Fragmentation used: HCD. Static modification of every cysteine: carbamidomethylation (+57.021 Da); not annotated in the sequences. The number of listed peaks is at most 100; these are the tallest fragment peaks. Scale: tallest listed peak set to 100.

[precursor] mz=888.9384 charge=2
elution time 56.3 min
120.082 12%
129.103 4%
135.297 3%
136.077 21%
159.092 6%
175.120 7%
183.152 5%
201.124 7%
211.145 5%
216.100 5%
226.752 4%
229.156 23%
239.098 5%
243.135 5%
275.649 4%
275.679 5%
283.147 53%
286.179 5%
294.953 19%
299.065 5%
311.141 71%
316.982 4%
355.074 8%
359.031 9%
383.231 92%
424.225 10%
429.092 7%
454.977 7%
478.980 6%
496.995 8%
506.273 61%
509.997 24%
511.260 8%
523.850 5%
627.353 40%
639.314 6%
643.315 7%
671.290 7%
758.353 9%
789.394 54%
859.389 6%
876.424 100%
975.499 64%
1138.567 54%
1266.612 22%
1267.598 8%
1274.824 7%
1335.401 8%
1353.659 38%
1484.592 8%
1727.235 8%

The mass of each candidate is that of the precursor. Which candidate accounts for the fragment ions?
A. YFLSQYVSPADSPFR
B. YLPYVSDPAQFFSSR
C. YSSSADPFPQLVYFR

Final answer: A, YFLSQYVSPADSPFR. For the b and y ions, the match counts are 12 for A, 2 for B and 1 for C.

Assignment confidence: 99%
Assignments:
120.082,immonium F
136.077,immonium Y
175.120,y1
201.124,internal LS
216.100,internal SQ
283.147,a2
311.141,b2
424.225,b3
506.273,y4
511.260,b4
639.314,b5
789.394,y7
859.389,y8-NH3
876.424,y8
975.499,y9
1138.567,y10
1266.612,y11
1353.659,y12